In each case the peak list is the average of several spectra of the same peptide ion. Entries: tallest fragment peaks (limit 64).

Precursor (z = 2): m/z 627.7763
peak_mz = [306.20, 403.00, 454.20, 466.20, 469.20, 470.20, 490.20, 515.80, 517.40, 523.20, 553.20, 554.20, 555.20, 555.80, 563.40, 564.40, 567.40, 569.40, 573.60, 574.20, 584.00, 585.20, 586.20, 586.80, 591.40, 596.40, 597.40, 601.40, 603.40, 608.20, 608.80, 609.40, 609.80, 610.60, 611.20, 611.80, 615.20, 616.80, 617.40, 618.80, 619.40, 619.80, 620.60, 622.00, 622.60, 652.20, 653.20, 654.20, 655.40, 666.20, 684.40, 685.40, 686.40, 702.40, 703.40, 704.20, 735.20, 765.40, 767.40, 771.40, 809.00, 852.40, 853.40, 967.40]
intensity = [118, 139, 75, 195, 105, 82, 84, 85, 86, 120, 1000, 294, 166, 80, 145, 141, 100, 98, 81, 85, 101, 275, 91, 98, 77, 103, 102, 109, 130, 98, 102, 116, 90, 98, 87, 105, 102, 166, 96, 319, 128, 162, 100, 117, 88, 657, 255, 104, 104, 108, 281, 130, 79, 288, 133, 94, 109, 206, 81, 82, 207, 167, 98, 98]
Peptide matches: {"TGEDSLVSC[Carbamidomethyl]MR": "confident"}
Modifications: carbamidomethylation on C9 | Elemental formula: C48H83N15O20S2 | Theoretical neutral mass: 1253.5380 Da | Intensity explained: 42% | Bonds covered: 7 of 10 | Source protein: Ester hydrolase C11orf54 homolog (zgc:85789, Q6NWE0) | Order not fixed by the main ion series: T1-E3, M10-R11
Annotated peaks: 306.20 -> y(2)+; 466.20 -> y(3)+; 553.20 -> y(4)+; 652.20 -> y(5)+; 765.40 -> y(6)+; 852.40 -> y(7)+; 967.40 -> y(8)+; 490.20 -> b(5)+; 702.40 -> b(7)+; 771.40 -> b(8)-H2O+; 618.80 -> precursor-H2O++; 554.20 -> y(4)+ iso1; 653.20 -> y(5)+ iso1; 703.40 -> b(7)+ iso1; 853.40 -> y(7)+ iso1

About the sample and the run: The sample derives from Danio rerio. Fragmentation type: CID. Expect fragment mass errors of up to 0.5 m/z.